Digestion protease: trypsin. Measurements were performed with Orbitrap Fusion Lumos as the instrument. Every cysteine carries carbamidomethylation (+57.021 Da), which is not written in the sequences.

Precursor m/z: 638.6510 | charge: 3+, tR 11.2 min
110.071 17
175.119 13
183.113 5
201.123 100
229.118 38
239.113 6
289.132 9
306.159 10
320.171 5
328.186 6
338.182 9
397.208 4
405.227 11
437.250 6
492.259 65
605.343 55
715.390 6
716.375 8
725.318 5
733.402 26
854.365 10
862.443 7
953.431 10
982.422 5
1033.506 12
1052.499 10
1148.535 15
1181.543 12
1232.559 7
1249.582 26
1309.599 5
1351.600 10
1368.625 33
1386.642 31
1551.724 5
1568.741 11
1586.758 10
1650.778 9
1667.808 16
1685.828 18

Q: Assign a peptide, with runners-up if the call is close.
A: DLVSIHTDGNEQLSVMR (confidence 90%); alternatively DLVTVHTDGNEQLSVMR (confidence 5%)
Different peptides fit this precursor.

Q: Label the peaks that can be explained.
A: 201.123 a2; 492.259 y4; 605.343 y5; 229.118 b2; 1368.625 y12-H2O; 1386.642 y12; 1249.582 y11; 733.402 y6; 1685.828 y15; 110.071 Imm-H; 1667.808 y15-H2O; 1148.535 y10; 175.119 y1; 1181.543 b11; 1033.506 y9; 405.227 y3; 1568.741 y14-H2O; 306.159 y2; 1052.499 b10; 1586.758 y14; 289.132 y2-NH3; 338.182 internal-SIH; 716.375 y6-NH3; 1232.559 y11-NH3; 862.443 y7; 715.390 y6-H2O; 437.250 internal-VSIH; 328.186 b3; 239.113 internal-HT; 1309.599 b12; 320.171 internal-SIH-H2O; 397.208 b4-H2O

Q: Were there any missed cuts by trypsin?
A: Zero.

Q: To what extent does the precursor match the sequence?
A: With a calculated m/z of 638.6510, the error comes to -0.1 ppm.

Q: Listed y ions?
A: y1, y2, y3, y4, y5, y6, y7, y9, y10, y11, y12, y14 and y15.

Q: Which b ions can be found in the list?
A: b2, b3, b10, b11 and b12.